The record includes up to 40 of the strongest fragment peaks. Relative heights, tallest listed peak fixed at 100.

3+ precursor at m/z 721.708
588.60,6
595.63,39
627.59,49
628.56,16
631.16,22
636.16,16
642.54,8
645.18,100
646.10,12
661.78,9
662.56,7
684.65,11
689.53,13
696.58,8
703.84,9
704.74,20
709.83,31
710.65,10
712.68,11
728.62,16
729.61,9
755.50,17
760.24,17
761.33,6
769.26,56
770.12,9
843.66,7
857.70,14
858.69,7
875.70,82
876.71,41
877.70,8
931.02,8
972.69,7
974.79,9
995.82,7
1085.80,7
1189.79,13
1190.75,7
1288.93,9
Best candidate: RDELQLSW(+31.99)EVFTPLLER
Probability correct: 40%
Also possible: none close
Precursor neutral mass: 2162.102 Da
Marked peaks: 645.18: b10++; 875.70: y7; 769.26: b12++; 627.59: y5; 876.71: y7 isotope; 595.63: b9++; 760.24: b12-H2O++; 755.50: b6; 636.16: b10-H2O++; 728.62: y6; 628.56: y5 isotope; 857.70: y7-H2O; 1189.79: b9; 729.61: y6 isotope; 1288.93: b10; 661.78: y10++; 974.79: y8; 642.54: b5; 1190.75: b9 isotope; 1085.80: y9-H2O

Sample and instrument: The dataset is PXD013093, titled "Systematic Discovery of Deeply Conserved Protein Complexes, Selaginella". Origin (species): Selaginella moellendorffii. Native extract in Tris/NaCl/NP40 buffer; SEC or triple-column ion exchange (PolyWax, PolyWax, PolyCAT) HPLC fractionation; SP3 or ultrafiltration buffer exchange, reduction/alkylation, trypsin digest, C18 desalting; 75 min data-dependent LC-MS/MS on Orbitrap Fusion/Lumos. Sample conditions: run type: fraction series; material: green tissue; extract: native protein extract, size exclusion chromatography; fraction: SEC fraction 20. Digested with trypsin. The experiment used Orbitrap Fusion Lumos as its mass spectrometer. Expect fragment mass errors of up to 0.5 m/z.